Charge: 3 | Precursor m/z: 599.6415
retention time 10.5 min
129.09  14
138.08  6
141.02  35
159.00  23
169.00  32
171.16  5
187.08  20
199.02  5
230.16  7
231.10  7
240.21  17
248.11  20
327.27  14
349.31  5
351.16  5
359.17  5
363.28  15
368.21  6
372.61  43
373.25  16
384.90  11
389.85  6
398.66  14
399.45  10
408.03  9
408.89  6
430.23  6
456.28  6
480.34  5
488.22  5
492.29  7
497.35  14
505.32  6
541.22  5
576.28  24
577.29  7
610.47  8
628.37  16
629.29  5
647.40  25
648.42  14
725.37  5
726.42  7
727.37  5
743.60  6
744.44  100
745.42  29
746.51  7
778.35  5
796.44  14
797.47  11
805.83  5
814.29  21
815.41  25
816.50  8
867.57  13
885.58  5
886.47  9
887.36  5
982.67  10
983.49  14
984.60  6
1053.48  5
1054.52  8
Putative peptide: GEPTKTEAPAAPAAQETK (0.99)
Monoisotopic mass: 1795.8952 Da
Mass error: +4.1 ppm
Cleavages seen: 10 of 17
Source protein: Brain abundant membrane attached signal protein 1 (BASP1, A0A8D0PSH7)
Peptide ends: one end was not made by the enzyme
Matched peaks:
129.09  14 y1-18
138.08  6 none
141.02  35 none
159.00  23 a2
169.00  32 b2-18
171.16  5 none
187.08  20 b2
199.02  5 none
230.16  7 y2-18
231.10  7 none
240.21  17 none
248.11  20 y2
327.27  14 none
349.31  5 none
351.16  5 none
359.17  5 y3-18
363.28  15 none
368.21  6 none
372.61  43 y7^2 or b7^2
373.25  16 none
384.90  11 none
389.85  6 none
398.66  14 none
399.45  10 none
408.03  9 none
408.89  6 none
430.23  6 none
456.28  6 b9^2
480.34  5 none
488.22  5 y4-17
492.29  7 none
497.35  14 none
505.32  6 y4
541.22  5 none
576.28  24 y5
577.29  7 y5 isotope
610.47  8 none
628.37  16 none
629.29  5 none
647.40  25 y6
648.42  14 y6 isotope
725.37  5 b7-18
726.42  7 none
727.37  5 none
743.60  6 none
744.44  100 y7
745.42  29 y7 isotope
746.51  7 none
778.35  5 none
796.44  14 b8-18
797.47  11 none
805.83  5 y16^2
814.29  21 b8
815.41  25 y8
816.50  8 y8 isotope
867.57  13 none
885.58  5 none
886.47  9 y9
887.36  5 y9 isotope
982.67  10 none
983.49  14 y10
984.60  6 y10 isotope
1053.48  5 b11
1054.52  8 y11

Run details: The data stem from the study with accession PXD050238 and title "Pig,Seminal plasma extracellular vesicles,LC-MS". The sample is from Sus scrofa domesticus. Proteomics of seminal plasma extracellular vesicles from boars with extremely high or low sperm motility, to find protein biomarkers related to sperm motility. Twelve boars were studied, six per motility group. The proteins underwent trypsin digestion. Setup: Orbitrap Fusion, HCD. Fragment tolerance: 0.5 m/z.